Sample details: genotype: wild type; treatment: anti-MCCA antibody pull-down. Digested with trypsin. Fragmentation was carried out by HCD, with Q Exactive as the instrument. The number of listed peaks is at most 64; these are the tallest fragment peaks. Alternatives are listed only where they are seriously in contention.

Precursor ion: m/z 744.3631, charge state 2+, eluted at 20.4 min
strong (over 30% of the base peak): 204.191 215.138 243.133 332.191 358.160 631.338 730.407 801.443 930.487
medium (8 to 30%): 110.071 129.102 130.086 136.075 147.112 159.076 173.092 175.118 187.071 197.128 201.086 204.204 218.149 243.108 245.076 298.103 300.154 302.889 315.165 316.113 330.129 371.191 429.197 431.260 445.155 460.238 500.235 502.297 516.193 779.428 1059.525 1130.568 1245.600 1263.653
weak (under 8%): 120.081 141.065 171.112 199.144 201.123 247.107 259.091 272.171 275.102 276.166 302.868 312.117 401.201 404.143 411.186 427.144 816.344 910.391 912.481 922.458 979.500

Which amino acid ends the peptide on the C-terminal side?
The residue is lysine (K).

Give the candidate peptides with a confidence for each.
LQ[Deamidated]DAEEAVEAVNAK 0.98

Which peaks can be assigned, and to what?
y1-H2O	129.10
y1-NH3	130.09
y1	147.11
internal-DA-CO	159.08
internal-AV	171.11
internal-AE-CO	173.09
internal-DA	187.07
internal-AE	201.09
y2-NH3	201.12
a2	215.14
y2	218.15
b2	243.13
internal-Q[Deamidated]D	245.08
internal-EE	259.09
internal-EAV	300.15
internal-AEE-H2O	312.12
y3-NH3	315.17
internal-Q[Deamidated]DA	316.11
internal-AEE	330.13
y3	332.19
b3	358.16
internal-AVEA	371.19
a4	401.20
b4-H2O	411.19
b4	429.20
y4	431.26
internal-Q[Deamidated]DAE	445.16
y5	502.30
y6	631.34
y7	730.41
y8	801.44
y9-H2O	912.48
y9	930.49
y10	1059.53
y11	1130.57
y12	1245.60

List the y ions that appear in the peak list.
y1, y2, y3, y4, y5, y6, y7, y8, y9, y10, y11 and y12.

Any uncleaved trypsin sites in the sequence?
None were missed.

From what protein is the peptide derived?
Myosin-6 (Myh6, Q02566), residues 1399 to 1412 (shared; other genes: 1).